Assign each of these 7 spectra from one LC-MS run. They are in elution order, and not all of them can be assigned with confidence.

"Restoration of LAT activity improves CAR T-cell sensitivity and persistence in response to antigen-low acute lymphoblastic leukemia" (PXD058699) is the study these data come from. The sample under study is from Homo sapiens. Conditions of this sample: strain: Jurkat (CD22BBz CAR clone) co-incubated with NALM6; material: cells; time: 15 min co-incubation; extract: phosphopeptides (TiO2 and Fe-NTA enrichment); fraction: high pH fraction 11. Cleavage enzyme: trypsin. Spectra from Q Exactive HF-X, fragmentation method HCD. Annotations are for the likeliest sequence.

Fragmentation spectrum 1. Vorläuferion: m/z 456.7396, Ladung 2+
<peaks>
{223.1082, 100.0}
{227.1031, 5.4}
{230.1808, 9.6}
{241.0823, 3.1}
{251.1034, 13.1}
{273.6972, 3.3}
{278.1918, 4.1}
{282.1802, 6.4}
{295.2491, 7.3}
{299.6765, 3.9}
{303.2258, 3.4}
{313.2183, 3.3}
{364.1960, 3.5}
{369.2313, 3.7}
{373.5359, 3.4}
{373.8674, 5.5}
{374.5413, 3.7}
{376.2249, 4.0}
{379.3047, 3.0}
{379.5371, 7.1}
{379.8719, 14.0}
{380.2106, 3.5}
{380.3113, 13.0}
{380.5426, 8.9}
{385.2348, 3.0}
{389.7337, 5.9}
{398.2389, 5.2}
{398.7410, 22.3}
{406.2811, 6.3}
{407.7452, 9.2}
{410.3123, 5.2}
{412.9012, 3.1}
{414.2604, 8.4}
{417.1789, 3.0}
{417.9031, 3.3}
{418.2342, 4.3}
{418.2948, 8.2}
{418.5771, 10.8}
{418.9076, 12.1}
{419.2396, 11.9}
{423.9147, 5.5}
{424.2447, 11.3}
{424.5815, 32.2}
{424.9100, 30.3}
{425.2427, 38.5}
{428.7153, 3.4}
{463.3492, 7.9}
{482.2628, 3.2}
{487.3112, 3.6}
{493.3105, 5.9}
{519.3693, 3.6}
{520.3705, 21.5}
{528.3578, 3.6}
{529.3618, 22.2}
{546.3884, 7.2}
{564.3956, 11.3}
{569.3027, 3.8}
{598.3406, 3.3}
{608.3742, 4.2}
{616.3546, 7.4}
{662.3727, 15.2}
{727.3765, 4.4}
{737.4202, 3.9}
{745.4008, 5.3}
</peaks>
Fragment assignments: nothing assigned
Possible peptides: unknown

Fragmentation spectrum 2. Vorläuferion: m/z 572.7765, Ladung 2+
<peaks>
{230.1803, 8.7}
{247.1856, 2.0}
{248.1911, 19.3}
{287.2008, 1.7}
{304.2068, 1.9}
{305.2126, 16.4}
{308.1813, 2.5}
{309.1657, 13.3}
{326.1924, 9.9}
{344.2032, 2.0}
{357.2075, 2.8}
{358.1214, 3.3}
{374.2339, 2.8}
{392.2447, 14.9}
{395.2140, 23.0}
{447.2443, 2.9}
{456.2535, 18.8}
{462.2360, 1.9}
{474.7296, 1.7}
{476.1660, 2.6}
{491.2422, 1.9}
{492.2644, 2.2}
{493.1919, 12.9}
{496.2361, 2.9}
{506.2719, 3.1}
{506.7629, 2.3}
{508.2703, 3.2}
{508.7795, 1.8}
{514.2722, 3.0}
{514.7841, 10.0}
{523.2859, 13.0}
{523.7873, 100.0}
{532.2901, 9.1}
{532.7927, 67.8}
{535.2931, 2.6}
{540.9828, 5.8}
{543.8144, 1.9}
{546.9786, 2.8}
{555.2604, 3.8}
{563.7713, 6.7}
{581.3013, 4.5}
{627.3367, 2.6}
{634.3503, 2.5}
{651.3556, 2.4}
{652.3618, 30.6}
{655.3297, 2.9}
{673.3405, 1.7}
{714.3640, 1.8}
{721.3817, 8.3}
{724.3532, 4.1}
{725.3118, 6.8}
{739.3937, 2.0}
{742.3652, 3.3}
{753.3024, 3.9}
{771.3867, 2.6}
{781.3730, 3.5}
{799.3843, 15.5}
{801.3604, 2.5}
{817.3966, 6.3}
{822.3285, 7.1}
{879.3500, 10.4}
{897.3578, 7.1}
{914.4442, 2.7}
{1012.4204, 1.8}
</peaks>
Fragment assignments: 248.1911 (y2 +PK(+4.03)) | 305.2126 (y3 +G) | 392.2447 (y4 +S) | 652.3618 (y6 +PY) | 491.2422 (y8++ +R(+6.02)S(+79.97)) | 326.1924 (b2 +YR(+6.02)) | 493.1919 (b3 +S(+79.97)) | 753.3024 (b5 +PY) | 897.3578 (b7 +SG) | 230.1803 (y2-H2O) | 287.2008 (y3-H2O) | 374.2339 (y4-H2O) | 634.3503 (y6-H2O) | 721.3817 (y7-H3PO4) | 308.1813 (b2-H2O) | 309.1657 (b2-NH3) | 395.2140 (b3-H3PO4) | 476.1660 (b3-NH3) | 492.2644 (b4-H3PO4) | 655.3297 (b5-H3PO4) | 742.3652 (b6-H3PO4) | 822.3285 (b6-H2O) | 799.3843 (b7-H3PO4) | 879.3500 (b7-H2O) | 725.3118 (a5) | 523.7873 (precursor-H3PO4++) | 563.7713 (precursor-H2O++)
Possible peptides:
1. YR(+6.02)S(+79.97)PYSGPK(+4.03), secure, 99%
Error: +2.2 ppm
Bonds covered: 6 of 8
Taxon: Homo sapiens
Order not fixed by the main ion series: P4-Y5, P8-K9

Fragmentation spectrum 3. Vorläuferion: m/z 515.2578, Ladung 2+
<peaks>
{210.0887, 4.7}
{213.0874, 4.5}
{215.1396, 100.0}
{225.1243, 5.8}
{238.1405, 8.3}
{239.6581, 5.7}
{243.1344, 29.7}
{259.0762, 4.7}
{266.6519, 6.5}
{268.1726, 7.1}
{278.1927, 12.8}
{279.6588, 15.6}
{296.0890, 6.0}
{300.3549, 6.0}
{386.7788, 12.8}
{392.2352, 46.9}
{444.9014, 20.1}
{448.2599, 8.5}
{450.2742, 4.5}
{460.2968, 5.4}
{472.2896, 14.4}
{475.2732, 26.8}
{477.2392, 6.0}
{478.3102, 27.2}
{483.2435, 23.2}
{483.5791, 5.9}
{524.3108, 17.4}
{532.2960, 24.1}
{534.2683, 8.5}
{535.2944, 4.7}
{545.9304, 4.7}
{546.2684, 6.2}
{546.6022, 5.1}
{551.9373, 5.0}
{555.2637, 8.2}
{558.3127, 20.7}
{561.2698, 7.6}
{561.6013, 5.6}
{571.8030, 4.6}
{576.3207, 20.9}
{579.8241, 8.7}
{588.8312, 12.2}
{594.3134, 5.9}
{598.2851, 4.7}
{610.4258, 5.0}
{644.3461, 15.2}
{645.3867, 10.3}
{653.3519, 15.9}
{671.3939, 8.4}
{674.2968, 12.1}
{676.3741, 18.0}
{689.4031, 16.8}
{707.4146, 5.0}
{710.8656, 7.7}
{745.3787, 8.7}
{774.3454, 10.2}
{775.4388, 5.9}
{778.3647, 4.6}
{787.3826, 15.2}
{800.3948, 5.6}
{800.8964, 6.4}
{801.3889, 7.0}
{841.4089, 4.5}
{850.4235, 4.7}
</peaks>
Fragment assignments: 392.2352 (y3 +PNR(+6.02)) | 674.2968 (y5 +TT(+79.97)) | 787.3826 (y6 +L) | 243.1344 (b2 +EI) | 475.2732 (y4-H3PO4) | 238.1405 (y4-H3PO4++) | 576.3207 (y5-H3PO4) | 689.4031 (y6-H3PO4) | 225.1243 (b2-H2O) | 215.1396 (a2)
Possible peptides:
1. EILTT(+79.97)PNR(+6.02), uncertain, 40%

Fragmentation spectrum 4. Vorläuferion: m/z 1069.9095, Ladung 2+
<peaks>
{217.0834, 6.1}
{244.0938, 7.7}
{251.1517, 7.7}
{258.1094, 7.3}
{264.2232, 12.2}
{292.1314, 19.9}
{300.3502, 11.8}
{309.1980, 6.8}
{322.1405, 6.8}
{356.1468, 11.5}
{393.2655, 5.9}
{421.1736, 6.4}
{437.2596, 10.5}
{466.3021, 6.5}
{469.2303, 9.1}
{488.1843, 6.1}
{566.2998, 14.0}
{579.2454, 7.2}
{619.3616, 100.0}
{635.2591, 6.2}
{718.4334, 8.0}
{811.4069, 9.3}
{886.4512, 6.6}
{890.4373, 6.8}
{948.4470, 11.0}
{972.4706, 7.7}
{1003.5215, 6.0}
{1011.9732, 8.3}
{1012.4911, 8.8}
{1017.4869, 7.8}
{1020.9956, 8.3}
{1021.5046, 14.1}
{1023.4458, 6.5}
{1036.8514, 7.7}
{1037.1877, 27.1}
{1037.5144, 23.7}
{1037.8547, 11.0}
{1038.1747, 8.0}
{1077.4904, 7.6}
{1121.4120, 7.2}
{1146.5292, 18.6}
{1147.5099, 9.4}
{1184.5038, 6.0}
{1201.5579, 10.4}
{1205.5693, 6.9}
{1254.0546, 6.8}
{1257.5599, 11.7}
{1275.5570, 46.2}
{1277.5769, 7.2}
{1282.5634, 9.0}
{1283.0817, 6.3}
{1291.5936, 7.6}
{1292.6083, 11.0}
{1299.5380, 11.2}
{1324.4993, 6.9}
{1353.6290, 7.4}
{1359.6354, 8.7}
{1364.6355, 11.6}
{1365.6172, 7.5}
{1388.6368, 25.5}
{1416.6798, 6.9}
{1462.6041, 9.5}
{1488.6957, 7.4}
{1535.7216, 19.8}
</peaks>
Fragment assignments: 264.2232 (y2 +LK(+4.03)) | 393.2655 (y3 +E) | 619.3616 (y5 +PE) | 718.4334 (y6 +V) | 322.1405 (b3 +SAY) | 579.2454 (b5 +QE) | 1184.5038 (y10-H3PO4) | 1299.5380 (y11-H3PO4) | 1462.6041 (y12-H3PO4) | 356.1468 (internal-PEE) | 421.1736 (internal-YQE) | 469.2303 (internal-PEEL)
Possible peptides:
1. SAYQEYDS(+79.97)DS(+79.97)DVPEELK(+4.03), probable, 85%
Error: +4.1 ppm
Bonds covered: 6 of 16
Taxon: Homo sapiens
Order not fixed by the main ion series: S1-Y3, Q4-E5, Y6-D11, P13-E14, L16-K17

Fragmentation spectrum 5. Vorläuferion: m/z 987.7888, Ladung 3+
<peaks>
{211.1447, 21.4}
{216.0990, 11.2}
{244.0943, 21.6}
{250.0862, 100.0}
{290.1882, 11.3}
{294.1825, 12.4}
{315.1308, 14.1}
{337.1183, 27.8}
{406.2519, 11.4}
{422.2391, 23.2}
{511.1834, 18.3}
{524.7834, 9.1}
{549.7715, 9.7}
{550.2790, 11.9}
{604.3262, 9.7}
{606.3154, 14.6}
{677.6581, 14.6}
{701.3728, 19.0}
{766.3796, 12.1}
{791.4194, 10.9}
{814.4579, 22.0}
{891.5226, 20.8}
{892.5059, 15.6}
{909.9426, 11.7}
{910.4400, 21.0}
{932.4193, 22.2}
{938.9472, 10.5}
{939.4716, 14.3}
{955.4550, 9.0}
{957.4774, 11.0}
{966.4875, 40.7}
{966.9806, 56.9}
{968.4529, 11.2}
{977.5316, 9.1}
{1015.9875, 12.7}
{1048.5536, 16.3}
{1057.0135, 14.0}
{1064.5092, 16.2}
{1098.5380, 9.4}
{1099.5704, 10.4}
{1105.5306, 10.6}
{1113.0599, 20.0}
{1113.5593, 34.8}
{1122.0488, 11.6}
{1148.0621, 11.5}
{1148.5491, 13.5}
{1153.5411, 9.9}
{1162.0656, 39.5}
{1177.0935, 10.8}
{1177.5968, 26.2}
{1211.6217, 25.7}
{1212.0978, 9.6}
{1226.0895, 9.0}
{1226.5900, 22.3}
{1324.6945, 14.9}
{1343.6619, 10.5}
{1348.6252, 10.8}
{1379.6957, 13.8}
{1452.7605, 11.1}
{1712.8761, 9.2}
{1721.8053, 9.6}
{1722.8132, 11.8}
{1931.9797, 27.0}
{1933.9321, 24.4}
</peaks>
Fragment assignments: 250.0862 (y2 +AC(+57.02)) | 337.1183 (y3 +S) | 511.1834 (y5 +SS) | 932.4193 (y9) | 211.1447 (b2 +LP) | 701.3728 (b6) | 814.4579 (b7 +I) | 977.5316 (b8 +Y) | 1048.5536 (b9 +A) | 524.7834 (b9++) | 1211.6217 (b10 +Y) | 606.3154 (b10++) | 290.1882 (b3-H2O) | 1113.0599 (b19-H3PO4++) | 1177.0935 (b20-H3PO4++) | 294.1825 (internal-PPV) | 422.2391 (internal-PPVQ) | 1113.5593 (b19-H3PO4++ M+1) | 1177.5968 (b20-H3PO4++ M+1)
Possible peptides:
1. LPPQQHIYAYPQQM(+15.99)HT(+79.97)PPVQSSSAC(+57.02), probable, 90%
Error: +15.5 ppm
Bonds covered: 10 of 24
Taxon: Homo sapiens
Peptide ends: one end was not made by the enzyme
Order not fixed by the main ion series: L1-P2, P3-H6, P11-T16, P17-Q20, A24-C25

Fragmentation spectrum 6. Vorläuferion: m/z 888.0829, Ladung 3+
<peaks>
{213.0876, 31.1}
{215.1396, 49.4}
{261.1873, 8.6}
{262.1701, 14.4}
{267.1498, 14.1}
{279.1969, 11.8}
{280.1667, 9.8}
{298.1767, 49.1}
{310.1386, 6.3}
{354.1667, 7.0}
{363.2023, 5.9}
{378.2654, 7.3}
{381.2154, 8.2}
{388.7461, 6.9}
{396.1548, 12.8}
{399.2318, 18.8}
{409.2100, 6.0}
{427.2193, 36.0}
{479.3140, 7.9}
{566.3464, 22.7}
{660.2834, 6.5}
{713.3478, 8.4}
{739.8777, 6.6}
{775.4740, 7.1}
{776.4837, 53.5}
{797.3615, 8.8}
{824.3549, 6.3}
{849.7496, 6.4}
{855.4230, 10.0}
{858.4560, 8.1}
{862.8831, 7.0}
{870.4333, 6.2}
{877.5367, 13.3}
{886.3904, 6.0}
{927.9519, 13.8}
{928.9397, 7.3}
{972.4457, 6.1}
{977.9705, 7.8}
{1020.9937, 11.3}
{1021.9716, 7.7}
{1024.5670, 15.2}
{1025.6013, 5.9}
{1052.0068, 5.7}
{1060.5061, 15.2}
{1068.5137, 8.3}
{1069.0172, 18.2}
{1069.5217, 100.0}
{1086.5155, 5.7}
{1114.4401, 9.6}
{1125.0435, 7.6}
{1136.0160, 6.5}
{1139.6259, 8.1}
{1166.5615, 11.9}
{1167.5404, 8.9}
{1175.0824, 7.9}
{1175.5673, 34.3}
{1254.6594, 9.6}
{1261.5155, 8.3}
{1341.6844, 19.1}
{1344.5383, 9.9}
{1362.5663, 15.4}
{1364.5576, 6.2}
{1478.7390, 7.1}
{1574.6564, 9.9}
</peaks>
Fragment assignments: 279.1969 (y2 +QK(+4.03)) | 378.2654 (y3 +V) | 479.3140 (y4 +T) | 566.3464 (y5 +S) | 776.4837 (y7 +PI) | 388.7461 (y7++) | 877.5367 (y8 +T) | 1139.6259 (y10 +DF) | 1254.6594 (y11 +D) | 1341.6844 (y12 +S) | 1478.7390 (y13 +H) | 739.8777 (y13++) | 870.4333 (y15++ +FN) | 927.9519 (y16++ +D) | 1020.9937 (y18++ +SV) | 1069.5217 (y19++ +P) | 215.1396 (b2 +TL) | 396.1548 (b3 +T(+79.97)) | 261.1873 (y2-H2O) | 262.1701 (y2-NH3) | 1125.0435 (y20-H2O++) | 1175.5673 (y21-H3PO4++) | 298.1767 (b3-H3PO4) | 427.2193 (b4-H3PO4) | 1086.5155 (b10-H3PO4) | 855.4230 (precursor-H3PO4+++)
Possible peptides:
1. TLT(+79.97)EPSVDFNHSDDFTPISTVQK(+4.03), secure, 98%
Error: +4.5 ppm
Bonds covered: 16 of 22
Taxon: Homo sapiens
Order not fixed by the main ion series: T1-L2, S6-V7, F9-N10, D14-F15, P17-I18, Q22-K23

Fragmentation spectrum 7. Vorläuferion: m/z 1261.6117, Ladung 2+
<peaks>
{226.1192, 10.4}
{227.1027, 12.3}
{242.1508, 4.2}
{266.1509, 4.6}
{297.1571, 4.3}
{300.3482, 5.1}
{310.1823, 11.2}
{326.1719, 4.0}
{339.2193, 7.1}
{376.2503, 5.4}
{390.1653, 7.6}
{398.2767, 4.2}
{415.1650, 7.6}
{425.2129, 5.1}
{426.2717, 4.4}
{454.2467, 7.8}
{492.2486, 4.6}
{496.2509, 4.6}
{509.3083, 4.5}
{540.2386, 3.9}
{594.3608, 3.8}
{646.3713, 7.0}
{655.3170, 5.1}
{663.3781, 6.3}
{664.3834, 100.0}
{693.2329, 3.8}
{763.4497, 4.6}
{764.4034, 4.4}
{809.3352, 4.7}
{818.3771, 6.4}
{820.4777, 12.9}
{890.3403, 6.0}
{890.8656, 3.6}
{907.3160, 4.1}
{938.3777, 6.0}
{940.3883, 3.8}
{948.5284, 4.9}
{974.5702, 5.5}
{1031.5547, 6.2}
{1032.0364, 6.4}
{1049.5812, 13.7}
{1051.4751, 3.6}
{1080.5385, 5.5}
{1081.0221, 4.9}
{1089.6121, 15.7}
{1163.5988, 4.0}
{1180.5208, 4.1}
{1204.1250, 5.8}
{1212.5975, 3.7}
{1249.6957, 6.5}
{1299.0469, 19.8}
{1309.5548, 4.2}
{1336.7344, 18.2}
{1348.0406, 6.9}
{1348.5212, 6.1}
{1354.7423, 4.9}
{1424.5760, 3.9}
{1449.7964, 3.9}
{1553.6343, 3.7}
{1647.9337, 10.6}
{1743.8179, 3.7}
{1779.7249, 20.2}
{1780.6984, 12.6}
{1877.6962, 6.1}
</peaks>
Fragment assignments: 339.2193 (y3 +TSK(+4.03)) | 454.2467 (y4 +D) | 664.3834 (y6 +PL) | 763.4497 (y7 +V) | 820.4777 (y8 +G) | 948.5284 (y9 +Q) | 1049.5812 (y10 +T) | 1249.6957 (y12 +SI) | 1336.7344 (y13 +S) | 1449.7964 (y14 +L) | 1647.9337 (y16 +PT) | 1080.5385 (y20++) | 646.3713 (y6-H2O) | 1031.5547 (y10-H2O) | 326.1719 (internal-PLD)
Possible peptides:
1. QFSPTM(+15.99)S(+79.97)PTLSSITQGVPLDTSK(+4.03), favoured, 75%
2. QFSPT(+79.97)M(+15.99)SPTLSSITQGVPLDTSK(+4.03), outside chance, 10%
3. QFS(+79.97)PTM(+15.99)SPTLSSITQGVPLDTSK(+4.03), outside chance, 10%
Same sequence; the site is what is uncertain.
Taxon: Homo sapiens